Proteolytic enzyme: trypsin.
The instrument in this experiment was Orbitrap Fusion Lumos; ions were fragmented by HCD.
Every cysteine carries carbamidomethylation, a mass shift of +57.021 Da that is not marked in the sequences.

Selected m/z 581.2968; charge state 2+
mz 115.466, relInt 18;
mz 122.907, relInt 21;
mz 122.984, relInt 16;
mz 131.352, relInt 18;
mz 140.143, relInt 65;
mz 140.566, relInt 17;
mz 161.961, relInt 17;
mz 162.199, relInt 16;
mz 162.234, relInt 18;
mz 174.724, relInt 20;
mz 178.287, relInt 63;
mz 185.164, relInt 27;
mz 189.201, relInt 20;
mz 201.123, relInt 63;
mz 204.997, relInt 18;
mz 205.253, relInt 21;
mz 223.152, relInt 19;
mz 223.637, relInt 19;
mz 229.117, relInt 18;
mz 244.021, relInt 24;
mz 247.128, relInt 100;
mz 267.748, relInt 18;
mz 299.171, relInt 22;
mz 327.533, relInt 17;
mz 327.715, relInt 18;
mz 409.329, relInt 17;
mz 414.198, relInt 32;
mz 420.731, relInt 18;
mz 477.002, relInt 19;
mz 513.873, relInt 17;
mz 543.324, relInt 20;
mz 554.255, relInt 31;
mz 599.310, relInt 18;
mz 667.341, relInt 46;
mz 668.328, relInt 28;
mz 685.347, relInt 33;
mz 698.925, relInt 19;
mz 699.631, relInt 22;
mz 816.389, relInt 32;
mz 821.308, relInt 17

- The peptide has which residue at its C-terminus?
  Residue: aspartate (D).

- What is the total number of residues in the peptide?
  Peptide length = 11 residues.

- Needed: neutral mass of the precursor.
  M = (m/z − 1.00728) × 2 = 1160.579 Da.

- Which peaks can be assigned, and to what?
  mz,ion
247.128,y_2
229.117,b_2
414.198,b_4
685.347,b_7
816.389,b_8
667.341,b_7-H2O
668.328,b_7-NH3
201.123,a_2
299.171,internal-LNA

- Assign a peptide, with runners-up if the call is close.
  DLNALSAMVLD [almost certain, 99%]